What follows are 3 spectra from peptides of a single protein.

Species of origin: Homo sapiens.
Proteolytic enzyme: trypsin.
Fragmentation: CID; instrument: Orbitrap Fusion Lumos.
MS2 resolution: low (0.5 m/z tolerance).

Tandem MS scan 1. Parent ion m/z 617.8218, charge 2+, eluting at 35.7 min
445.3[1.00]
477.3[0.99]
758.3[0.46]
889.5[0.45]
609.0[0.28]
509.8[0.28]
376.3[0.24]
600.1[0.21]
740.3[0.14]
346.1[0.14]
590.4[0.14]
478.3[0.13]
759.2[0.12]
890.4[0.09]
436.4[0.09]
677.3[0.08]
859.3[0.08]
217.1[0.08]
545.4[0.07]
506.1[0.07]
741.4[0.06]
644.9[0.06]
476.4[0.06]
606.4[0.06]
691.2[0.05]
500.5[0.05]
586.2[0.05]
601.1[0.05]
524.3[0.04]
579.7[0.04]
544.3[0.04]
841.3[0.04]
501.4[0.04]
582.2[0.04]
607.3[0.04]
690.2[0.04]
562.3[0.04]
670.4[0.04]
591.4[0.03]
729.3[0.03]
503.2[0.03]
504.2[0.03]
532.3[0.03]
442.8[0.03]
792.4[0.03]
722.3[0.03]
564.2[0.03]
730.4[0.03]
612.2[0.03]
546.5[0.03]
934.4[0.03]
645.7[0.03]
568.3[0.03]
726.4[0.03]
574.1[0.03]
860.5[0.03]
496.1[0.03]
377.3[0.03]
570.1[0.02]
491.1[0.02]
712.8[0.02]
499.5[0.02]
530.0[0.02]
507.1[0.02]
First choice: SEEPDSITK(tmt)
Estimated probability: 0.99
Competing matches: none close
Peak labels: y1 at 376.3, y2 at 477.3, y3 at 590.4, y4 at 677.3, y5 at 792.4, y6 at 889.5, y6^2 at 445.3, y7^2 at 509.8, b2 at 217.1, b3 at 346.1, b7 at 758.3, b8 at 859.3, y6-18^2 at 436.4, b7-18 at 740.3, b8-18 at 841.3, p-18^2 at 609.0, y1 iso1 at 377.3, y2 iso1 at 478.3, y3 iso1 at 591.4, b7-18 iso1 at 741.4, b7 iso1 at 759.2, b8 iso1 at 860.5, y6 iso1 at 890.4

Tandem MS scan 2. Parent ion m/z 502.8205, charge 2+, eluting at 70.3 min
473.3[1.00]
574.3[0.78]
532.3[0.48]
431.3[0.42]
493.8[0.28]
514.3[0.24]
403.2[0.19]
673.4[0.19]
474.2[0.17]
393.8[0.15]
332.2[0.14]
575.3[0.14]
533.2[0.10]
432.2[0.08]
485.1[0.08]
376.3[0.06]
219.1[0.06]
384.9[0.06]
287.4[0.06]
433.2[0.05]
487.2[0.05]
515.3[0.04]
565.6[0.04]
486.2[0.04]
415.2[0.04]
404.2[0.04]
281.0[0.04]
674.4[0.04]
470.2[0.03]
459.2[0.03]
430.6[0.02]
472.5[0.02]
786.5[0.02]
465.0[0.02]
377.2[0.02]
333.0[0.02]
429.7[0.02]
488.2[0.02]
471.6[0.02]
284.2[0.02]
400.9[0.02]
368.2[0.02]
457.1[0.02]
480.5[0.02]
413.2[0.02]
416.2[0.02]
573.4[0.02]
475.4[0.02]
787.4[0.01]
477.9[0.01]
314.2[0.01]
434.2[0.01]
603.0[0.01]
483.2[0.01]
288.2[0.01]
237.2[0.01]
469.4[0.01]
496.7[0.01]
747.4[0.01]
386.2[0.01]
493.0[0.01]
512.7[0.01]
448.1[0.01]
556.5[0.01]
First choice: FALVTPK(tmt)
Estimated probability: 0.99
Competing matches: none close
Peak labels: y1 at 376.3, y2 at 473.3, y3 at 574.3, y4 at 673.4, y5 at 786.5, y5^2 at 393.8, b2 at 219.1, b3 at 332.2, b4 at 431.3, b5 at 532.3, b5-18 at 514.3, a4 at 403.2, p-18^2 at 493.8, y1 iso1 at 377.2, b4 iso1 at 432.2, y2 iso1 at 474.2, b5-18 iso1 at 515.3, b5 iso1 at 533.2, y3 iso1 at 575.3, y4 iso1 at 674.4, y5 iso1 at 787.4

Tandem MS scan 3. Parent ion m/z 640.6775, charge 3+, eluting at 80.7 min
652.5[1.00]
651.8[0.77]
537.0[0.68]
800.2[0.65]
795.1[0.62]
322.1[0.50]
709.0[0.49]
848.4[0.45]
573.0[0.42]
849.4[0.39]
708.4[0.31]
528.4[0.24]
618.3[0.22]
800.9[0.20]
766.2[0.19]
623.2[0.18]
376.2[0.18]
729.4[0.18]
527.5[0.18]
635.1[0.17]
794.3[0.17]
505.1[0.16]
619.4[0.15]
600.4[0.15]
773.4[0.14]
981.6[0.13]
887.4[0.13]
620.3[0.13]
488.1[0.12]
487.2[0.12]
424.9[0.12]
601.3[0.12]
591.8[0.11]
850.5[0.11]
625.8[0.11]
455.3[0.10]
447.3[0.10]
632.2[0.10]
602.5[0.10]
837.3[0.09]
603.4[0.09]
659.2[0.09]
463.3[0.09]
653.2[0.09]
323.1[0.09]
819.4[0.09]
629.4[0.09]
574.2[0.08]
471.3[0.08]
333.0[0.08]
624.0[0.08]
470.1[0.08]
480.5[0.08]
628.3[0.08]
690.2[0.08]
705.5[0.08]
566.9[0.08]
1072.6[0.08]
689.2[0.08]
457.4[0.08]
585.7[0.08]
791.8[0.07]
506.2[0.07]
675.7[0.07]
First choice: FGQGDLPK(tmt)PINSDFR
Estimated probability: 0.99
Competing matches: none close
Peak labels: y2 at 322.1, y6^2 at 376.2, y7 at 848.4, y7^2 at 424.9, y9^2 at 651.8, y10^2 at 708.4, y11^2 at 766.2, y12^2 at 794.3, y13^3 at 573.0, y14^2 at 887.4, y14^3 at 591.8, b3 at 333.0, b5 at 505.1, b6 at 618.3, b8 at 1072.6, b8^2 at 537.0, b13^2 at 800.2, b5-18 at 487.2, b5-17 at 488.1

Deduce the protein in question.
E3 SUMO-protein ligase RanBP2 (RANBP2, P49792).